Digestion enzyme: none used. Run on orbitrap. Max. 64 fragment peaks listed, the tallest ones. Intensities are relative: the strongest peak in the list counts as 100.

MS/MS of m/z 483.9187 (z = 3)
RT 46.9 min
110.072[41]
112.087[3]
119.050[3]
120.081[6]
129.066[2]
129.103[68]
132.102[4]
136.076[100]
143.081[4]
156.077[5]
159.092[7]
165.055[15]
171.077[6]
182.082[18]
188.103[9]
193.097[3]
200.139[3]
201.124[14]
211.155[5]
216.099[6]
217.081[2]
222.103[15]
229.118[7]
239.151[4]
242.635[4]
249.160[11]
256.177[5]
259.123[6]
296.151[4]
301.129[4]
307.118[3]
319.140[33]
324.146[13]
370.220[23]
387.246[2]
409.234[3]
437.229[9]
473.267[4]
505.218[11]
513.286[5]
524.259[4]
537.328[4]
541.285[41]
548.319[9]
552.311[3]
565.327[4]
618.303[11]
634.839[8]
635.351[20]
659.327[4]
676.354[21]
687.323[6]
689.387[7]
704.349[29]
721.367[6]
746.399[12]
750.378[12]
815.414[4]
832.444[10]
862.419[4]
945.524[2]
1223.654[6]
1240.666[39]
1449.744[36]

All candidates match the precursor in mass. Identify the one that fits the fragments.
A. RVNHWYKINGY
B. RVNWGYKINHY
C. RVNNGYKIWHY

RVNNGYKIWHY, option C. The counts of b and y ions that match are 4 for A, 5 for B and 14 for C.

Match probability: 0.99
Peak annotations: y1 182.082 | y2 319.140 | y3 505.218 | y4 618.303 | y5 746.399 | b2 256.177 | b3 370.220 | b4(2+) 242.635 | b5 541.285 | b6 704.349 | b7 832.444 | b8 945.524 | b8(2+) 473.267 | b10(2+) 634.839 | y2-H2O 301.129 | b2-NH3 239.151 | b5-NH3 524.259 | b6-NH3 687.323 | b7-NH3 815.414 | a5 513.286 | a6 676.354 | parent 1449.744 | internal WH-CO 296.151 | internal WH 324.146 | internal IWH 437.229 | internal KIWH 565.327 | imm H 110.072 | imm R-NH3 112.087 | imm Y 136.076 | imm W 159.092